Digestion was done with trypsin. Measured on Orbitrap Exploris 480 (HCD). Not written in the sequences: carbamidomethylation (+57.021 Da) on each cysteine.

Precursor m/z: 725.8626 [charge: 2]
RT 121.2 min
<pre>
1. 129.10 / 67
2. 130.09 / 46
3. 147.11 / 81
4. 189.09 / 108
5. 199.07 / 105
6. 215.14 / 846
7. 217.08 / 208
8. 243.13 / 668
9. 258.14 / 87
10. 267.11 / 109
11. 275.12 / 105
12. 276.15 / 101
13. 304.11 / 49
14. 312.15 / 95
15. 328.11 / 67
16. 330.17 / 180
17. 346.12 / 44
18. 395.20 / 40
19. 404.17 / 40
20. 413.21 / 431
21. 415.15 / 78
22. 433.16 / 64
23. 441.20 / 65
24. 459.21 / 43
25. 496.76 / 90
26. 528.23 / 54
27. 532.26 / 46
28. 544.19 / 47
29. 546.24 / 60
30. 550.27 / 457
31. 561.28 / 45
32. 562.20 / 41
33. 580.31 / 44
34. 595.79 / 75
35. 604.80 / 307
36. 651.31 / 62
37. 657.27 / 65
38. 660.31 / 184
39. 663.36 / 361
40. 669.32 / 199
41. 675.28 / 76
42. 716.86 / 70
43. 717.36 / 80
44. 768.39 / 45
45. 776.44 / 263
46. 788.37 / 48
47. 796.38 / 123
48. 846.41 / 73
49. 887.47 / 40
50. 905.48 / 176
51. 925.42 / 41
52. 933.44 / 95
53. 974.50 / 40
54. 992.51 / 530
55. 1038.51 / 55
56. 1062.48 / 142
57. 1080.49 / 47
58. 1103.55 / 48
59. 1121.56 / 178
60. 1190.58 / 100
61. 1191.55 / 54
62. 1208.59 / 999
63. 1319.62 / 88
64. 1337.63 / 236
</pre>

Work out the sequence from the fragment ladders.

From precursor m/z 725.8626 and charge 2+, the neutral mass comes to 1449.711 Da.

Start at 19.018 (water plus a proton) and follow the y series from the C-terminus:
y1 147.11: +128.09 = K
y2 276.15: +129.04 = E
y3 413.21: +137.06 = H
y4 550.27: +137.06 = H
y5 663.36: +113.09 = L/I
y6 776.44: +113.08 = L/I
y7 905.48: +129.04 = E
y8 992.51: +87.03 = S
y9 1121.56: +129.05 = E
y10 1208.59: +87.03 = S
y11 1337.63: +129.04 = E
From the final y ion to the whole peptide (MH+): 113.09 = L/I

b series from the N-terminal end, starting value H+ (1.007):
b2 243.13: +242.12 = a gap, perhaps E + L/I, or K + N
b3 330.17: +87.04 = S
b4 459.21: +129.04 = E
b5 546.24: +87.03 = S
b6 675.28: +129.04 = E
b7 788.37: +113.09 = L/I
b9 1038.51: +250.14 = a gap, perhaps H + L/I
Gap between the last b ion and the whole peptide (MH+, less water): 394.20 = residues not identified by this step

IESESEILHHEK, calculated mass 1449.710 Da, is the peptide that was matched. The steps do not tell L from I, so the letters chosen there are not shown by the ladders.

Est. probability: 0.99
Fragment matches: y1-H2O 129.10, y1-NH3 130.09, y1 147.11, internal-ES-CO 189.09, internal-ES-H2O 199.07, a2 215.14, internal-ES 217.08, b2 243.13, y2-H2O 258.14, internal-HE 267.11, internal-HH 275.12, y2 276.15, internal-SES 304.11, b3-H2O 312.15, internal-ESE-H2O 328.11, b3 330.17, internal-ESE 346.12, y3-H2O 395.20, internal-HHE 404.17, y3 413.21, internal-ESES 433.16, b4-H2O 441.20, b4 459.21, y8++ 496.76, b5-H2O 528.23, y4-H2O 532.26, b5 546.24, y4 550.27, y9++ 561.28, y10-H2O++ 595.79, y10++ 604.80, b6-H2O 657.27, y11-H2O++ 660.31, y5 663.36, y11++ 669.32, b6 675.28, p-H2O++ 716.86, p-H2O++ 13C 717.36, y6 776.44, b7 788.37, y7-H2O 887.47, y7 905.48, y8-H2O 974.50, y8 992.51, b9 1038.51, y9-H2O 1103.55, y9 1121.56, y10-H2O 1190.58, y10-NH3 1191.55, y10 1208.59, y11-H2O 1319.62, y11 1337.63